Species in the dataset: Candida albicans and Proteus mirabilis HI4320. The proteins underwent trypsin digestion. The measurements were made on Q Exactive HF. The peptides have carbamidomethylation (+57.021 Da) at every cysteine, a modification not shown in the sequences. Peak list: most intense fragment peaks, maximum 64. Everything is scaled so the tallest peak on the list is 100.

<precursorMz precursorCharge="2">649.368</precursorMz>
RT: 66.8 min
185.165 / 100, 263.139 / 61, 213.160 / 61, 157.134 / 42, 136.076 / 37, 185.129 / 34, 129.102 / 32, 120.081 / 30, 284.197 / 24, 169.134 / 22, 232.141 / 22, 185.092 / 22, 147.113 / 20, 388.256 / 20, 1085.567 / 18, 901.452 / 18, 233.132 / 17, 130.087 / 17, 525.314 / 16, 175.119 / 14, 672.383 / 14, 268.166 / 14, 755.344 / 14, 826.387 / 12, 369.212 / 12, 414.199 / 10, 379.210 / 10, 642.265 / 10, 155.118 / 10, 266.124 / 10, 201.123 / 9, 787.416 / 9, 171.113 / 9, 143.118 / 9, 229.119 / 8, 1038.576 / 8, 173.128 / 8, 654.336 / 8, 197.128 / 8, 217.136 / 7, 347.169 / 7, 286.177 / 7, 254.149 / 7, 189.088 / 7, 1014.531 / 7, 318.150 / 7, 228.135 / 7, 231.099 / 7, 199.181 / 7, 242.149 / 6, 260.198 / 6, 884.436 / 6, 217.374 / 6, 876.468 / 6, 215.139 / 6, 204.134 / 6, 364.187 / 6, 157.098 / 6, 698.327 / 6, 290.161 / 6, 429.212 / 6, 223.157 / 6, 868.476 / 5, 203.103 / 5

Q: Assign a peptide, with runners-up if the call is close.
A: VIALNDFHGALK (near certain)

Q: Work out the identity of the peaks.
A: {"120.081": "F immonium", "129.102": "y1-H2O", "130.087": "y1-NH3", "147.113": "y1", "185.165": "a2", "213.160": "b2", "242.149": "int. GAL", "260.198": "y2", "266.124": "int. HGA", "284.197": "b3", "379.210": "int. HGAL", "388.256": "y4", "414.199": "int. ALND", "525.314": "y5", "672.383": "y6", "787.416": "y7", "901.452": "y8", "1014.531": "y9", "1085.567": "y10"}

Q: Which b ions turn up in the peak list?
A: b2 and b3.

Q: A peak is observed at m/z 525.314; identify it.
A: m/z 525.314 = y5; the last 5 residues (HGALK), charge 1+.